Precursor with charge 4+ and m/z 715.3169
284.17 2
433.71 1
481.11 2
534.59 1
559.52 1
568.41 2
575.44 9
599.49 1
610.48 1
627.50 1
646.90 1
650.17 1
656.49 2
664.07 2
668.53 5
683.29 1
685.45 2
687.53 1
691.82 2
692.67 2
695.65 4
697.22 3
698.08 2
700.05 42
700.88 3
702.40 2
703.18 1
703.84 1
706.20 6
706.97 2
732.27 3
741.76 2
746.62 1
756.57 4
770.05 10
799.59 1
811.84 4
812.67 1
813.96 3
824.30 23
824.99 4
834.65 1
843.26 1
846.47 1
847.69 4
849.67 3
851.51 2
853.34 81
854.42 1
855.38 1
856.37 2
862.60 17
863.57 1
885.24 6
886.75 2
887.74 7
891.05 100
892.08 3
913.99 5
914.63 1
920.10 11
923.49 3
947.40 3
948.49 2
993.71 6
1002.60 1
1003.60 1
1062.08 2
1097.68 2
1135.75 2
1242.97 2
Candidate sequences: {"TSLSYIAHFDPDAENESDENRYER": "99%"}
Modified residues: none | Chemical formula: C121H176N34O47 | Monoisotopic mass: 2857.2427 Da | Bond coverage: 9 of 23 | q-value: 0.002 | Protein match: Citrate synthase (citZ, A0A0H3K8Z0) | Taxon: Staphylococcus aureus | Observed mass: 2857.238 Da
Labelled peaks: y12 2+ (756.57) | y13 2+ (813.96) | y14 2+ (862.60) | y14 3+ (575.44) | y15 2+ (920.10) | y16 2+ (993.71) | y19 3+ (770.05) | y20 3+ (824.30) | y21 3+ (853.34) | y22 3+ (891.05)

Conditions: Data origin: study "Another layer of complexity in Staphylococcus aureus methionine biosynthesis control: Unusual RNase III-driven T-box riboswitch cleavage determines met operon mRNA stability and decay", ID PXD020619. The specimen is from Staphylococcus aureus subsp. aureus str. Newman. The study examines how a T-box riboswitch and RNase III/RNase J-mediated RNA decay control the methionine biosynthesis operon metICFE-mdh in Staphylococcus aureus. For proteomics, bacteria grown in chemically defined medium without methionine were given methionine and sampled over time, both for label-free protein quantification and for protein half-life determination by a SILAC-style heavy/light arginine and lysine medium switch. Digestion of the proteins employed trypsin. The fragments were produced by CID. Fragments were measured at unit resolution, so match them within 0.5 m/z.